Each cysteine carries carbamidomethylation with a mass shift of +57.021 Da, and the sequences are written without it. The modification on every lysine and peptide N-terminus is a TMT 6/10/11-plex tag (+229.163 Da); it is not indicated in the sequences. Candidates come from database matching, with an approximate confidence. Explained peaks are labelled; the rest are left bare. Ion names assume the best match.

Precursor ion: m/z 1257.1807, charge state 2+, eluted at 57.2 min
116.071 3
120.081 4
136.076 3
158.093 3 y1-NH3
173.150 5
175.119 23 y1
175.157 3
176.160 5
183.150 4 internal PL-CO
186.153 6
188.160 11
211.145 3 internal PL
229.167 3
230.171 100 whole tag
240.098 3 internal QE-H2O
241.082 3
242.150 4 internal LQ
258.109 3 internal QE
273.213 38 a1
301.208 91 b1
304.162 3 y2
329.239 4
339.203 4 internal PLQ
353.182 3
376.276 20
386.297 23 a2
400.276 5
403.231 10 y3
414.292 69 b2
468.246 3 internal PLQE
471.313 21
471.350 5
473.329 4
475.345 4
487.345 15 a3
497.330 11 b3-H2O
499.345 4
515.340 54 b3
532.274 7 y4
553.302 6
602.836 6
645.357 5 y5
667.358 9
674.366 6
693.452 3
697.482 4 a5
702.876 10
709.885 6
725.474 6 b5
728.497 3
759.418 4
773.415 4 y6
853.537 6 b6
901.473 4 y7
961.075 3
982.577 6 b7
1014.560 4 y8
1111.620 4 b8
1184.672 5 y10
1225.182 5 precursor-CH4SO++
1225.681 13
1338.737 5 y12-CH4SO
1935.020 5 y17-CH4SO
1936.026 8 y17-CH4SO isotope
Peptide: ALTPLQEEM[Oxidation]AGLLQQIEVER
Confidence: 99%
Precursor error: +2.3 ppm | Bonds covered: 16 of 19 | Source protein: Large ribosomal subunit protein mL46 (Mrpl46, Q9EQI8) | Organism: Mus musculus | Precursor neutral mass: 2512.347 Da | Residues whose order the peaks leave open: P4-L5, M9-A10, G11-L12

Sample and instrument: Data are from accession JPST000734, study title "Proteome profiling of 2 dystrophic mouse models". The specimen is from Mus musculus. The sample: strain: C57BL/6 background; material: tibialis anterior muscle; health: mixed: healthy and Duchenne muscular dystrophy models; multiplexed genotypes: wild type, mdx, mdx52 (3 mice each); fraction: IEF fraction 28. Proteins were proteolysed with trypsin. Setup: Q Exactive, HCD.